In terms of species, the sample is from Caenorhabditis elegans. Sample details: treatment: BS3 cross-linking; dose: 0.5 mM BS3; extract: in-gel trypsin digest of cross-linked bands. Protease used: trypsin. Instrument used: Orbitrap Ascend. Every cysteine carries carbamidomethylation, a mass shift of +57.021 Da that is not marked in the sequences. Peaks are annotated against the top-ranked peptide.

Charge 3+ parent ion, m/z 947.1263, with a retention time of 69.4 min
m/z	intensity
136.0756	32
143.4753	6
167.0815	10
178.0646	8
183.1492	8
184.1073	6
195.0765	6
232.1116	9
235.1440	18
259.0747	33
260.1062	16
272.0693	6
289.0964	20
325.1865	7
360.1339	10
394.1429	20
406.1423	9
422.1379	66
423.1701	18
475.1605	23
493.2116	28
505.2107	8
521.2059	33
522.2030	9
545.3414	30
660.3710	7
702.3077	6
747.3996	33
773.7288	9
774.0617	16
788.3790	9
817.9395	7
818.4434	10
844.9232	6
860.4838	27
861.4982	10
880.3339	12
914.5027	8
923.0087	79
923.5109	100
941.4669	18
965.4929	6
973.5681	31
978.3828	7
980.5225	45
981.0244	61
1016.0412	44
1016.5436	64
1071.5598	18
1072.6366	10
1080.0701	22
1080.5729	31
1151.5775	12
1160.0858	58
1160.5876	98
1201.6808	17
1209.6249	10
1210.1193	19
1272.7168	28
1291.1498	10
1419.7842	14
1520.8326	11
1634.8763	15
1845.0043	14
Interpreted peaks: 545.3414 -> y4; 660.3710 -> y5 +D; 747.3996 -> y6 +S; 860.4838 -> y7 +I; 973.5681 -> y8 +L; 1072.6366 -> y9 +V; 1201.6808 -> y10 +E; 1272.7168 -> y11 +A; 1419.7842 -> y12 +F; 1520.8326 -> y13 +T; 1634.8763 -> y14 +N; 817.9395 -> y14^2; 1845.0043 -> y16 +PI; 923.0087 -> y16^2; 980.5225 -> y17^2 +D; 1016.0412 -> y18^2 +A; 1080.0701 -> y19^2 +Q; 1160.0858 -> y20^2 +C; 1209.6249 -> y21^2 +V; 1291.1498 -> y22^2 +Y; 259.0747 -> b2 +[Gln->pyro-Glu]-QM[Oxidation]; 422.1379 -> b3 +Y; 521.2059 -> b4 +V; 880.3339 -> b7 +CQA; 914.5027 -> y16-NH3^2; 1071.5598 -> y19-NH3^2; 1151.5775 -> y20-NH3^2; 195.0765 -> b2-CH4SO; 394.1429 -> a3; 493.2116 -> a4; 232.1116 -> internal-VC-CO; 260.1062 -> internal-VC; 289.0964 -> internal-CQ; 325.1865 -> internal-PIN; 360.1339 -> internal-CQA; 423.1701 -> internal-YVC; 475.1605 -> internal-CQAD; 136.0756 -> imm. Y; 818.4434 -> y14^2+i; 923.5109 -> y16^2+i; 981.0244 -> y17^2+i; 1016.5436 -> y18^2+i; 1080.5729 -> y19^2+i; 1160.5876 -> y20^2+i; 1210.1193 -> y21^2+i
Candidate: [Gln->pyro-Glu]-QM[Oxidation]YVCQADPINTFAEVLISDLREK, probability 0.99
Calculated monoisotopic mass: 2838.3568 Da | Backbone bonds with an ion: 18 of 23 | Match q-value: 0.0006 | From protein: Condensin complex subunit capg-1 (capg-1, G5EFJ4) | Location: 444-467